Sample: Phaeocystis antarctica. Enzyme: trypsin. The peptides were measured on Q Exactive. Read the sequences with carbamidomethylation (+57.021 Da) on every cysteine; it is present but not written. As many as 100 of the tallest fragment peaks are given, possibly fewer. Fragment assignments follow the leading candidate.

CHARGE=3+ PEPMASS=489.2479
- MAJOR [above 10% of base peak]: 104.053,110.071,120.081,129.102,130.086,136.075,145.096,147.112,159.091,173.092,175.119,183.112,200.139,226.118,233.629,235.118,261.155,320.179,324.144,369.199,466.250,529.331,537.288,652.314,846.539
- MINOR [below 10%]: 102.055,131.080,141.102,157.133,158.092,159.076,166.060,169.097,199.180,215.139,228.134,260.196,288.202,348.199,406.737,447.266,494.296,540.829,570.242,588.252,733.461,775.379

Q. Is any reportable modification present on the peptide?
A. None.

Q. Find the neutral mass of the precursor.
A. Neutral mass: 1464.722 Da; formula: (m/z − 1.00728) × 3.

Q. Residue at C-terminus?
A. Arginine, R.

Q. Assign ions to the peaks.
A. 110.071 (Imm-H), 136.075 (Imm-Y), 158.092 (y1-NH3), 159.091 (Imm-W), 175.119 (y1), 226.118 (internal APG), 233.629 (y4++), 324.144 (b2), 369.199 (y3), 466.250 (y4), 537.288 (y5), 570.242 (b4-H2O), 588.252 (b4), 652.314 (y6)

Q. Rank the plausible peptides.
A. WHYTIIDAPGHR 99%

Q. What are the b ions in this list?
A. b2 and b4.